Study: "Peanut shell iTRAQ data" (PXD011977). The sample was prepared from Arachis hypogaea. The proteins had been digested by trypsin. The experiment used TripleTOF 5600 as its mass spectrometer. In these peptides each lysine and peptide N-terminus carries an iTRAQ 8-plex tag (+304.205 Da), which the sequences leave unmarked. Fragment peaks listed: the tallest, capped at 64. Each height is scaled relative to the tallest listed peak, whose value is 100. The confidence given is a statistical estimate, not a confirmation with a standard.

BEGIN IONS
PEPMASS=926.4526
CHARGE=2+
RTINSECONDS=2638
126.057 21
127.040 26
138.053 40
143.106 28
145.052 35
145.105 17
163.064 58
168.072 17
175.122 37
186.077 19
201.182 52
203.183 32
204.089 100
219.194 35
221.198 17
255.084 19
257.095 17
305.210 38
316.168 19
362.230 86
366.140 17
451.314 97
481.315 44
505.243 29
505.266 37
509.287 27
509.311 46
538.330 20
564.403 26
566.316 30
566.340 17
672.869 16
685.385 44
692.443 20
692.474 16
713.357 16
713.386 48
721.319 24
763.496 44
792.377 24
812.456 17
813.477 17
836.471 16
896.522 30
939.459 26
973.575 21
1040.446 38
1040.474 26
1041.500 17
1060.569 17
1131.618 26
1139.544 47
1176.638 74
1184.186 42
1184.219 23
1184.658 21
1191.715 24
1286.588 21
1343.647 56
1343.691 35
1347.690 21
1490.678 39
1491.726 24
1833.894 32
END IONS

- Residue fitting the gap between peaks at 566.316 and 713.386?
  It works out to 147.070, which fits phenylalanine (F) (residue mass 147.068).

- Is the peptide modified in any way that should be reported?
  The answer is no.

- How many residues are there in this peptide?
  The peptide has 14 residues.

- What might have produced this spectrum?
  GFGFVTFASEQAMR (very strong, 99%)

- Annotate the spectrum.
  175.12 y1, 505.24 y4, 721.32 y6, 792.38 y7, 1040.47 y9, 1139.54 y10, 1286.59 y11, 1343.65 y12, 1490.68 y13, 362.23 b1, 509.31 b2, 566.32 b3, 713.39 b4, 812.46 b5, 1060.57 b7, 1131.62 b8, 1347.69 b10, 481.32 a2, 538.33 a3, 305.21 cleaved tag

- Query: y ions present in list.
  y1, y4, y6, y7, y9, y10, y11, y12 and y13.

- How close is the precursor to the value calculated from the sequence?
  From the calculated m/z, 926.4719, an error of -20.8 ppm follows.

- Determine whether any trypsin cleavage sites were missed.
  None were missed.